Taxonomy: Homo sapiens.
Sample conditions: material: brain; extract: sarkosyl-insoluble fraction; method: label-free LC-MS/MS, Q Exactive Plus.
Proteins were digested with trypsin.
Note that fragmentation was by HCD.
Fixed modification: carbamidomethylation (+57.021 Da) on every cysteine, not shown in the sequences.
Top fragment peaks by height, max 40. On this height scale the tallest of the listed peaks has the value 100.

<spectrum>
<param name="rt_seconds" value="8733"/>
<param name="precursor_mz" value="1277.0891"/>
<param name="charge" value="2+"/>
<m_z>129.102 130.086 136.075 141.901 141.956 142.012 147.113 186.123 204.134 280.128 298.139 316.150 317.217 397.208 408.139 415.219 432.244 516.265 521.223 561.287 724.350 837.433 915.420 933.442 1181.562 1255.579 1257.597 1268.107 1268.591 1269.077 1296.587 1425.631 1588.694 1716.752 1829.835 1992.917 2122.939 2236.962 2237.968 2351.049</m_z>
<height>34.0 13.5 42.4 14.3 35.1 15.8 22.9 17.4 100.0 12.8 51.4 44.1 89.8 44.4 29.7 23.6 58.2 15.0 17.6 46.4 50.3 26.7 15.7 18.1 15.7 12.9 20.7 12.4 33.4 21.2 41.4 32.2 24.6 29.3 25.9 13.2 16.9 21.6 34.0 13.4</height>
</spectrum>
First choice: [Acetyl]-ATTVTCTRFTDEYQLYEDIGK
Match probability: 99%
Runners-up: none in contention
Modifications: acetylation on the N-terminus; Elemental formula: C111H169N27O40S; Bond coverage: 15 of 20; Source protein: Calcium/calmodulin-dependent protein kinase type II subunit beta (CAMK2B, Q13554); Residues whose order the peaks leave open: A1-T3, C6-R8, F9-T10
Assigned peaks: y1 at 147.113, y2 at 204.134, y3 at 317.217, y4 at 432.244, y5 at 561.287, y6 at 724.350, y7 at 837.433, y10 at 1257.597, b3 at 316.150, b4 at 415.219, b5 at 516.265, b8 at 933.442, b10 at 1181.562, b11 at 1296.587, b12 at 1425.631, b13 at 1588.694, b14 at 1716.752, b15 at 1829.835, b15(2+) at 915.420, b18 at 2236.962, y1-H2O at 129.102, y1-NH3 at 130.086, y2-H2O at 186.123, b3-H2O at 298.139, b4-H2O at 397.208, a11 at 1268.591, int DEY at 408.139, int LYED at 521.223, imm. Y at 136.075, b18 13C at 2237.968